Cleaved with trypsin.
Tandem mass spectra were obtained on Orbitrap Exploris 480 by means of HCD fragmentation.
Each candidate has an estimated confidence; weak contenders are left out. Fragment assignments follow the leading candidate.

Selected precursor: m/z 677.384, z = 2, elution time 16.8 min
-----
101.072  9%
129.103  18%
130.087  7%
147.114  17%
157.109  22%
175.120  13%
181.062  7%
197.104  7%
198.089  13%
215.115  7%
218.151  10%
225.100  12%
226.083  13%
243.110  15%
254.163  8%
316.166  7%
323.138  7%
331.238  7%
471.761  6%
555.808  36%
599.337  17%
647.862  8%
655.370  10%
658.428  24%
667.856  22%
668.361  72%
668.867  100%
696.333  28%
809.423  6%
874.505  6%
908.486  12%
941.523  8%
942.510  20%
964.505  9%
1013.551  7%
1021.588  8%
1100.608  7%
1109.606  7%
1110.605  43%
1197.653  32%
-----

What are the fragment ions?
175.120 y1 +R; 658.428 y6; 874.505 y8 +TD; 1100.608 y10 +PE; 1197.653 y11 +P; 599.337 y11^2+; 254.163 b2 +RP; 696.333 b6; 809.423 b7 +L; 908.486 b8 +V; 1021.588 b9 +L; 157.109 y1-18; 215.115 y2-17; 316.166 y3-17; 668.867 prec-17^2+

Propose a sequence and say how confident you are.
RPPETDLVLTGR
Match probability: 0.99

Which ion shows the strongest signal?
That's prec-17^2+ at m/z 668.867, in other words the whole peptide after loss of ammonia.